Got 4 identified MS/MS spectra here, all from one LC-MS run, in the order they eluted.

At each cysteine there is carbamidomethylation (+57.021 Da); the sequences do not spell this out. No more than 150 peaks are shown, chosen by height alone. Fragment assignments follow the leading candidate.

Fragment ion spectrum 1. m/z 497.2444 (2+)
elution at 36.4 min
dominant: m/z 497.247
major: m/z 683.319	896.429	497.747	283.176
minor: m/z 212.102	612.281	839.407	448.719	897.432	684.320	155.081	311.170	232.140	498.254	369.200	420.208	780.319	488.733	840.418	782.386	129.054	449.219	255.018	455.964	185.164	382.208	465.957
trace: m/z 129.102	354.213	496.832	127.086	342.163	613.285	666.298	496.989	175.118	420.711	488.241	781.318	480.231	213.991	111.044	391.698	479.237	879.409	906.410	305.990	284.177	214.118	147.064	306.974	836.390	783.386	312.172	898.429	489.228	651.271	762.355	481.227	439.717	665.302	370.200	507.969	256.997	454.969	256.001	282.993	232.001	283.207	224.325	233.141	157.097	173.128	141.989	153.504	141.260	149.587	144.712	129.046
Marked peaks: 127.086 is a2, 129.102 is internal-GV-CO, 155.081 is b2, 157.097 is internal-GV, 175.118 is y1, 212.102 is b3, 214.118 is internal-GGV, 232.140 is y2, 233.141 is y2 isotope, 283.176 is a4, 284.177 is a4 isotope, 311.170 is b4, 312.172 is b4 isotope, 342.163 is y6^2, 354.213 is a5, 369.200 is y3, 370.200 is y3 isotope, 382.208 is b5, 391.698 is y7^2, 420.208 is y8^2, 420.711 is y8^2 isotope, 439.717 is y9-H2O^2, 448.719 is y9^2, 449.219 is y9^2 isotope, 480.231 is y4-NH3, 488.241 is p-H2O^2, 488.733 is p-NH3^2, 497.247 is p^2, 497.747 is p^2 isotope, 612.281 is y5, 613.285 is y5 isotope, 665.302 is y6-H2O, 666.298 is y6-NH3, 683.319 is y6, 684.320 is y6 isotope, 762.355 is b8, 782.386 is y7, 783.386 is y7 isotope, 839.407 is y8, 840.418 is y8 isotope, 879.409 is y9-NH3, 896.429 is y9, 897.432 is y9 isotope, 898.429 is y9 2nd isotope
First choice: PGGVADQHGR, very high
Theoretical neutral mass: 992.4788 Da; Matched intensity: 86%; Measured neutral mass: 992.474 Da

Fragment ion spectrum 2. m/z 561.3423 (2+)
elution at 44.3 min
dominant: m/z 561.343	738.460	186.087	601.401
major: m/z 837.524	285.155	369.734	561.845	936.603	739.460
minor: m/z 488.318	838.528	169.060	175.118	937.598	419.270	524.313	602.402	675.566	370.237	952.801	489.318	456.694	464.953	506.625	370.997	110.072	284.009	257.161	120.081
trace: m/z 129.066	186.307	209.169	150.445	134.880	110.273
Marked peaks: 110.072 is imm. H, 169.060 is b2-NH3, 175.118 is y1, 186.087 is b2, 257.161 is a3, 285.155 is b3, 369.734 is y6^2, 370.237 is y6^2 isotope, 419.270 is y7^2, 488.318 is y4, 489.318 is y4 isotope, 524.313 is y9-NH3^2, 561.343 is p^2, 561.845 is p^2 isotope, 601.401 is y5, 602.402 is y5 isotope, 738.460 is y6, 739.460 is y6 isotope, 837.524 is y7, 838.528 is y7 isotope, 936.603 is y8, 937.598 is y8 isotope
First choice: GQVVHLTLVR, very high
Theoretical neutral mass: 1120.6717 Da; Matched intensity: 90%; Measured neutral mass: 1120.670 Da

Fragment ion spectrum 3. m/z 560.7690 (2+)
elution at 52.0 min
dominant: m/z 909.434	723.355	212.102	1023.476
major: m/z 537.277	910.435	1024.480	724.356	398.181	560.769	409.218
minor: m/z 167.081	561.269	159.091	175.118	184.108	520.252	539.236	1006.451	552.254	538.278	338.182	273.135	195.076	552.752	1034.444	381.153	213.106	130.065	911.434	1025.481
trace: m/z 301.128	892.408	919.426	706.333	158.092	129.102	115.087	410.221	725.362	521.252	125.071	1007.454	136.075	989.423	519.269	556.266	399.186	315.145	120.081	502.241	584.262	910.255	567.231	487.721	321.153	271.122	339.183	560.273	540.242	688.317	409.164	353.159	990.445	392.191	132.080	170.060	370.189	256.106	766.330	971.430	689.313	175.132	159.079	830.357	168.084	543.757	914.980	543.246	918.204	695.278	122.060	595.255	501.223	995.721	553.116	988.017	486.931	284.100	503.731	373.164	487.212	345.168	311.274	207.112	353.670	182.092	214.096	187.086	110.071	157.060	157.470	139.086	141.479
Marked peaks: 136.075 is imm. Y, 158.092 is y1-NH3, 159.091 is imm. W, 175.118 is y1, 184.108 is a2, 195.076 is b2-NH3, 212.102 is b2, 213.106 is b2 isotope, 273.135 is internal-NW-CO, 301.128 is internal-NW, 315.145 is internal-WQ, 321.153 is y2-NH3, 338.182 is y2, 339.183 is y2 isotope, 345.168 is internal-WW-CO, 353.670 is y5-NH3^2, 370.189 is a3, 373.164 is internal-WW, 381.153 is b3-NH3, 392.191 is y3-NH3, 398.181 is b3, 399.186 is b3 isotope, 409.218 is y3, 410.221 is y3 isotope, 501.223 is internal-WWQ, 503.731 is y7-NH3^2, 519.269 is y4-H2O, 520.252 is y4-NH3, 521.252 is y4-NH3 isotope, 537.277 is y4, 538.278 is y4 isotope, 552.254 is p-NH3^2, 552.752 is p-NH3^2 isotope, 556.266 is a4, 560.769 is p^2, 561.269 is p^2 isotope, 567.231 is b4-NH3, 584.262 is b4, 706.333 is y5-NH3, 723.355 is y5, 724.356 is y5 isotope, 725.362 is y5 2nd isotope, 766.330 is b6-NH3, 892.408 is y6-NH3, 909.434 is y6, 910.435 is y6 isotope, 911.434 is y6 2nd isotope, 1006.451 is y7-NH3, 1007.454 is y7-NH3 isotope, 1023.476 is y7, 1024.480 is y7 isotope, 1025.481 is y7 2nd isotope
First choice: PNWWQAYR, very high
Theoretical neutral mass: 1119.5250 Da; Matched intensity: 88%; Measured neutral mass: 1119.523 Da

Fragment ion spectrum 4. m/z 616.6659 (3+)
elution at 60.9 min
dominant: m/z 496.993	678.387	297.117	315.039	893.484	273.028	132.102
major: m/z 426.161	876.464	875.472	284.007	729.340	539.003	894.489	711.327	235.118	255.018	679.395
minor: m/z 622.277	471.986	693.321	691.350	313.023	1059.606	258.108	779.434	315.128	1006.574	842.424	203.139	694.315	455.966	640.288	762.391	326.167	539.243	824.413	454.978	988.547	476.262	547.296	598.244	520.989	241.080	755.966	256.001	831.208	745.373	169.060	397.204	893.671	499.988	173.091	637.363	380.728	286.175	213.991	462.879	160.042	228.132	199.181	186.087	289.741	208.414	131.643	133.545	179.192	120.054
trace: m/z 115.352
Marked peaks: 132.102 is y1, 169.060 is b2-H2O, 173.091 is internal-TA, 186.087 is internal-GQ, 203.139 is y2, 228.132 is internal-LN, 235.118 is internal-PH, 258.108 is internal-QE, 286.175 is internal-LTA, 297.117 is b3-H2O, 315.128 is b3, 426.161 is b4-H2O, 476.262 is internal-PHIQ, 539.243 is b5-H2O, 547.296 is internal-PHIQA, 637.363 is y12-H2O^2, 640.288 is b6-H2O, 678.387 is y6, 679.395 is y6 isotope, 711.327 is b7-H2O, 729.340 is b7, 779.434 is y7, 824.413 is b8-H2O, 842.424 is b8, 875.472 is y8-H2O, 876.464 is y8-NH3, 893.484 is y8, 894.489 is y8 isotope, 988.547 is y9-H2O, 1006.574 is y9
First choice: EGQELTALLNTPHIQAL, very high
Theoretical neutral mass: 1846.9789 Da; Matched intensity: 55%; Measured neutral mass: 1846.976 Da

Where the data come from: Species sampled: Homo sapiens. For these spectra the fragmentation method was HCD.